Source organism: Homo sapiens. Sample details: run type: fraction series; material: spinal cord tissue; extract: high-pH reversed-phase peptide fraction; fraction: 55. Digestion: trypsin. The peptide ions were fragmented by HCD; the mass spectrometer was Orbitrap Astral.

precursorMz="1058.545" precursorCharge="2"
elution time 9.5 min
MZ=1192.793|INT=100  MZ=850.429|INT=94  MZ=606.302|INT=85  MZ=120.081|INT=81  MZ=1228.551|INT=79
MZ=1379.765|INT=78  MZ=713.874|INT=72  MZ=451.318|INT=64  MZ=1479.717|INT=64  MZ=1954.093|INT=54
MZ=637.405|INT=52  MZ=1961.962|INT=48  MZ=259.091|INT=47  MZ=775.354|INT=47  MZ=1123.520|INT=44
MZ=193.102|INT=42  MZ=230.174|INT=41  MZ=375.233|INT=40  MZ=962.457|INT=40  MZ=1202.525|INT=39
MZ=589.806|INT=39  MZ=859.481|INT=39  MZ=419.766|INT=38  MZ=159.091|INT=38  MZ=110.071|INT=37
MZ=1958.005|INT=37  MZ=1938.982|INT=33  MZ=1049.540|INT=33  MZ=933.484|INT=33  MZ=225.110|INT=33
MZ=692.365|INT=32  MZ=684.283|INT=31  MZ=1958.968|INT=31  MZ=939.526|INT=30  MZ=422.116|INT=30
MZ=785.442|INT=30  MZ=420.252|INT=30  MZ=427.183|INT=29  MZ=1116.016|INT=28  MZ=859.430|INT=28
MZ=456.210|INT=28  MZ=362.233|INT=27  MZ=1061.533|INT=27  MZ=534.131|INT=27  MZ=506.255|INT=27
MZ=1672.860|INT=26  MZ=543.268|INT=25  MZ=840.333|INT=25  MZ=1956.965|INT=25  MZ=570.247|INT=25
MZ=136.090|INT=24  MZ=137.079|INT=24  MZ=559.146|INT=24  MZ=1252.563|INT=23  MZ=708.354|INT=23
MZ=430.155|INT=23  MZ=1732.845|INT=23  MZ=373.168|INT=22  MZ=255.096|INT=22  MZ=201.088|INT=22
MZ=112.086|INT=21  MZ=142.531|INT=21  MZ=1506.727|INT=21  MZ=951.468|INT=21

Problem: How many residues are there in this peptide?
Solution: Its length is 13 residues.

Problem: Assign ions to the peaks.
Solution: 451.318 y1 +K(+304.21), 637.405 y2 +W, 1379.765 y9, 606.302 b3 +(+304.21)-DAD, 850.429 b5 +ML, 951.468 b6 +T, 1123.520 b8 +GD, 1252.563 b9 +E, 1479.717 b11 +QV, 1049.540 precursor-H2O++, 430.155 GDEQ internal, 159.091 imm. W

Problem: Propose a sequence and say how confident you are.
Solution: (+304.21)-DADMLTGDEQVWK(+304.21), probability 99%

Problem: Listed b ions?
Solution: b3, b5, b6, b8, b9 and b11.

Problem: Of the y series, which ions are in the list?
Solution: y1, y2 and y9.

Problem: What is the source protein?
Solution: Histone-lysine N-methyltransferase SMYD3 (SMYD3, Q9H7B4), residues 272 to 284.

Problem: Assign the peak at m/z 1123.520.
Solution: m/z 1123.520 is labelled b8, which refers to the first 8 residues (DADMLTGD), charge 1+.